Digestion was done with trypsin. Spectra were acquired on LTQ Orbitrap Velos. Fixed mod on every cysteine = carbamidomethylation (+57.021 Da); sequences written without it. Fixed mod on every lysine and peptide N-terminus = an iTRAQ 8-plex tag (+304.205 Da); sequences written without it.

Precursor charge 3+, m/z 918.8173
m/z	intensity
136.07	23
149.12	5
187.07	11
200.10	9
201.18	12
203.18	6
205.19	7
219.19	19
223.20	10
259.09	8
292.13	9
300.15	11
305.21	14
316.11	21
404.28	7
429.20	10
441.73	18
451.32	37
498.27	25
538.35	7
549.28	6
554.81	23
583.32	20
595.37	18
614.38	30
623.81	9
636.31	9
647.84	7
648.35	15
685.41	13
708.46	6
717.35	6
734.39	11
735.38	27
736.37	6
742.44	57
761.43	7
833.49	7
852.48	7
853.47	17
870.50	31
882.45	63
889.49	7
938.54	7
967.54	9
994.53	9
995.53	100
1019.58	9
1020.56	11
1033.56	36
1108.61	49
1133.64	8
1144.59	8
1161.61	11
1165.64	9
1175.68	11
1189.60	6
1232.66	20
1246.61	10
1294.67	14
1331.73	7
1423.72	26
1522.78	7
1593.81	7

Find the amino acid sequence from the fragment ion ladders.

A neutral mass of 2753.430 Da follows from the precursor at m/z 918.8173 with charge 3+.

Reading the y ions from the C-terminus, with water plus a proton (19.018) as the start:
y1 451.32: +432.30 = K(+304.21)
y2 614.38: +163.06 = Y
y3 685.41: +71.03 = A
y4 742.44: +57.03 = G
y5 870.50: +128.06 = Q
y6 1033.56: +163.06 = Y
y7 1161.61: +128.05 = Q
y8 1232.66: +71.05 = A
y9 1331.73: +99.07 = V
Interval from the last y ion to the full peptide (MH+): 1422.71 = a stretch that the mass alone does not identify

We read the b series from the N-terminus, starting from a proton (1.007):
b2 549.28: +548.27 = a mass that would fit D + E, after taking off the terminal +304.21
b3 636.31: +87.03 = S
b4 735.38: +99.07 = V
b5 882.45: +147.07 = F
b6 995.53: +113.08 = L/I
b7 1108.61: +113.08 = L/I
b8 1165.64: +57.03 = G
b9 1294.67: +129.03 = E
b10 1423.72: +129.05 = E
b11 1522.78: +99.06 = V
b12 1593.81: +71.03 = A

The steps fix [548.27]SVFLLGEEVAQYQGAYK, where a mass stands for residues that they leave open. L stands for leucine or isoleucine, which have the same mass.

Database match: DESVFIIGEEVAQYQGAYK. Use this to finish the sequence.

548.27 Da is [iTRAQ8plex]-DE, whose residues add up to 548.275.
Its calculated mass is 2753.437 Da, and the precursor gives 2753.430.

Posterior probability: 0.99
Fragment assignments: b_6 995.53, b_5 882.45, y_4 742.44, b_7 1108.61, y_1 451.32, y_6 1033.56, y_5 870.50, y_2 614.38, b_4 735.38, b_10 1423.72, Imm-Y 136.07, internal GEE 316.11, y_8 1232.66, y_5-NH3 853.47, b_9 1294.67, tag ion 305.21, y_3 685.41, y_7 1161.61, internal IGE 300.15, internal GE 187.07, internal IGEE 429.20, a_6 967.54, b_3 636.31, b_8 1165.64, internal QY 292.13, internal AQ 200.10, y_7-NH3 1144.59, internal EE 259.09, b_11 1522.78, b_12 1593.81, y_9 1331.73, b_2 549.28